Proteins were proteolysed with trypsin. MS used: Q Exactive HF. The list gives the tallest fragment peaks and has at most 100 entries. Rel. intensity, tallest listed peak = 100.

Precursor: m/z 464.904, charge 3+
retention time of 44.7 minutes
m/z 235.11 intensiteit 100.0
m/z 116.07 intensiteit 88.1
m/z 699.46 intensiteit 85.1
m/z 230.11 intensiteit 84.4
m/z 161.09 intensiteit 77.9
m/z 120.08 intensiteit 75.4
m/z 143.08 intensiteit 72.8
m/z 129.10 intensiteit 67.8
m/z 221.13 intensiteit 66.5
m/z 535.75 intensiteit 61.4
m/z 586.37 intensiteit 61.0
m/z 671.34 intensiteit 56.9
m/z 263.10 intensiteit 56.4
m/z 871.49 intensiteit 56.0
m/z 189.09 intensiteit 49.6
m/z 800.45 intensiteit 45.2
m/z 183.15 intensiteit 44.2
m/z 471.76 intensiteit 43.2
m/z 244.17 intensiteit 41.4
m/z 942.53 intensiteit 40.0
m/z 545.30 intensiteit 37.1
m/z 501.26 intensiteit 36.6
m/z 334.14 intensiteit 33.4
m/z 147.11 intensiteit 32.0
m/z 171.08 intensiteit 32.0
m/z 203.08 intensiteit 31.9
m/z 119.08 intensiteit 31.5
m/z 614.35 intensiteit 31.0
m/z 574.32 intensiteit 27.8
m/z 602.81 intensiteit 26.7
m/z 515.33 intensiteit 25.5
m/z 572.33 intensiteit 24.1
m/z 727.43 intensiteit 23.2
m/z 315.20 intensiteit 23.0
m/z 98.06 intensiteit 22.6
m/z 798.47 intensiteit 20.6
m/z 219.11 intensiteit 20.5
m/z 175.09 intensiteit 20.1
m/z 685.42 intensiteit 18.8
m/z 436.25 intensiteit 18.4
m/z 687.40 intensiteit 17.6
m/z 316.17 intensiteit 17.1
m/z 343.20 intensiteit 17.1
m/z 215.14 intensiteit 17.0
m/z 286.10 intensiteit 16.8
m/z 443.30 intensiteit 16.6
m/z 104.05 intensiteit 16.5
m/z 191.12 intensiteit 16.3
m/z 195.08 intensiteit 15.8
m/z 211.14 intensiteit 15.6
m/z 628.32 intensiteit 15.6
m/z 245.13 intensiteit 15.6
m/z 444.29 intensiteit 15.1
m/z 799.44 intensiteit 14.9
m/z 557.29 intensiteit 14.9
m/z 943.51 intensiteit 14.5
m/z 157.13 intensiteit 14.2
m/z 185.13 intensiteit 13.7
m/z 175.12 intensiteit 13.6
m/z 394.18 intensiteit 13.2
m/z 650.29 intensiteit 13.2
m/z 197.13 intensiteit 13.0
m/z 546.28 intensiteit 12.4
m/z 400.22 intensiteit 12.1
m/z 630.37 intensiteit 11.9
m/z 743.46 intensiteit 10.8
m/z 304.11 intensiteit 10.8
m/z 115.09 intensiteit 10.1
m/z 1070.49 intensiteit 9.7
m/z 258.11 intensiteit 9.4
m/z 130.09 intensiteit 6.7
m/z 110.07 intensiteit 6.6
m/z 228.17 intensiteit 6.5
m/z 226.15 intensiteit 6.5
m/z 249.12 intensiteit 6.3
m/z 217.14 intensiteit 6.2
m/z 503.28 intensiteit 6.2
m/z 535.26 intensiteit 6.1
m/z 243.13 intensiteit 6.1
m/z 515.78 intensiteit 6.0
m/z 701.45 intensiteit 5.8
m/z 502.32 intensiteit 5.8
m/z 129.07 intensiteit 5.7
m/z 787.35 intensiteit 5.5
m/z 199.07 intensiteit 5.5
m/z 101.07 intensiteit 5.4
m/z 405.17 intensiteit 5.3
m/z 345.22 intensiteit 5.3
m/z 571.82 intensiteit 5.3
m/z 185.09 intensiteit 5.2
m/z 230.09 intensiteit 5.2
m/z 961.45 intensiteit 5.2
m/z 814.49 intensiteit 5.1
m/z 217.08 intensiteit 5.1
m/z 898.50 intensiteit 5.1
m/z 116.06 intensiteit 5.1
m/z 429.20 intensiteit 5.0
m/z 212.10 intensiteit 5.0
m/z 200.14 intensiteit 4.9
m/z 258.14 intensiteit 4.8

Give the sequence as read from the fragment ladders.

From precursor m/z 464.904 and charge 3+, the neutral mass comes to 1391.690 Da.

y ladder, starting at 19.018 for water plus a proton, read from the C-terminus:
y1 147.11: +128.09 = K
y2 244.17: +97.06 = P
y3 315.20: +71.03 = A
y4 443.30: +128.10 = K
y5 572.33: +129.03 = E
y6 685.42: +113.09 = L/I
y7 800.45: +115.03 = D
y8 871.49: +71.04 = A
y9 942.53: +71.04 = A
From the final y ion to the whole peptide (MH+): 450.17 = a gap (residues unknown)

b ions read from the N-terminal end; the starting point is a proton (1.007):
b2 189.09: +188.08 = a gap that fits S + T (order open)
b3 304.11: +115.02 = D

Across the two ladders, b 304.11 to the complement of y 942.53: 147.06 = F

What the steps support is [188.08 Da]DFAADLEKAPK; they leave the rest open. Leu and Ile weigh the same, so both are written L.

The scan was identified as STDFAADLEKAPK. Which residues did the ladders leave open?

188.08 Da is ST, whose residues add up to 188.080.
Total: 1391.693 Da calculated, 1391.690 Da from the precursor.

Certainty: 99%
Explained peaks:
imm F 120.08
y1-H2O 129.10
y1-NH3 130.09
y1 147.11
a2 161.09
b2-H2O 171.08
b2 189.09
y2-H2O 226.15
y2 244.17
internal AAD 258.11
b3-H2O 286.10
b3 304.11
y3 315.20
internal DFA 334.14
internal DFAA 405.17
internal ADLE 429.20
y8(2+) 436.25
y4 443.30
y9(2+) 471.76
y10(2+) 545.30
y5 572.33
y11(2+) 602.81
y6 685.42
y7 800.45
y8 871.49
y9 942.53
Likely also present: TQLAAVIGR, 2+, precursor 464.78. Ions: y1 175.12, b2 230.11, b3 343.20, y3 345.22, y4 444.29, y6 586.37